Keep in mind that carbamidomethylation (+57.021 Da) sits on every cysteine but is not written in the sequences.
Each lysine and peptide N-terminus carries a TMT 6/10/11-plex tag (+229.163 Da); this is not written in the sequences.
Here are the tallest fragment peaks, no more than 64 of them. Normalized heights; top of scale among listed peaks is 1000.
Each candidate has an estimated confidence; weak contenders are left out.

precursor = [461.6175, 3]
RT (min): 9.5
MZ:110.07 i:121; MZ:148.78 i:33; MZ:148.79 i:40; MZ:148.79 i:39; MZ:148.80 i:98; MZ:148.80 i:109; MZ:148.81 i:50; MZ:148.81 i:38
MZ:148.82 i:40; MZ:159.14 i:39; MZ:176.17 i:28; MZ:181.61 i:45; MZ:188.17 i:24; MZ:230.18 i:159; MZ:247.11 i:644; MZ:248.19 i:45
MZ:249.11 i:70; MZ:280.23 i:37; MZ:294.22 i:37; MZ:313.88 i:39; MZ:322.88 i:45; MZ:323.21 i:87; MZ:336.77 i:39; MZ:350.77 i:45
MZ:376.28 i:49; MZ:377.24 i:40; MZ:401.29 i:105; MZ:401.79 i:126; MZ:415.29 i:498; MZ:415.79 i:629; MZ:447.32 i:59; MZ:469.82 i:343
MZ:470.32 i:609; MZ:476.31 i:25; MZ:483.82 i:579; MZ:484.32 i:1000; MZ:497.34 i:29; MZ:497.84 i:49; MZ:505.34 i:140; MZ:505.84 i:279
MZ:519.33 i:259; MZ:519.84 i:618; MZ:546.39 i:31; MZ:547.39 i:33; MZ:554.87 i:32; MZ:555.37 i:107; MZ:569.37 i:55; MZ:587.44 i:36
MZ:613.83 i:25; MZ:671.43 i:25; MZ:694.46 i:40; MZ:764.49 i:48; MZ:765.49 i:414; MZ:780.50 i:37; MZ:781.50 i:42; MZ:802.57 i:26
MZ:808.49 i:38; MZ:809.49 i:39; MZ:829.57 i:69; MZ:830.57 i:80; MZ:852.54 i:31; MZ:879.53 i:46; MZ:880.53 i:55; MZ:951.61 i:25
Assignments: 247.11 y2 +PM; 587.44 b1 +K; 294.22 b1(2+); 350.77 b2(2+) +L; 829.57 b3 +E; 415.29 b3(2+); 483.82 b4(2+) +H; 519.33 b5(2+) +A; 110.07 H immonium
Leading candidate: KLEHAVPM - 0.95
Mods: only the fixed ones | Formula: C57[13C]8H109N13[15N]2O15S | Calculated mass: 1381.8157 Da | Mass error: +10.8 ppm | Matched intensity: 26% | Cleavages seen: 6 of 7 | Protein: KHG/KDPG aldolase (eda, P0A957) | Taxon: Escherichia coli | Observed mass: 1381.831 Da | Peptide ends: one end was not made by the enzyme

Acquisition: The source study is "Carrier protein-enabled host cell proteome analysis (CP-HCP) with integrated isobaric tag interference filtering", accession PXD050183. Sample from Escherichia coli. The sample: strain: DH5-alpha; material: cell lysate digest; medium: LB broth. Proteins were proteolysed with trypsin. The instrument was Orbitrap Fusion, and the fragmentation method was HCD.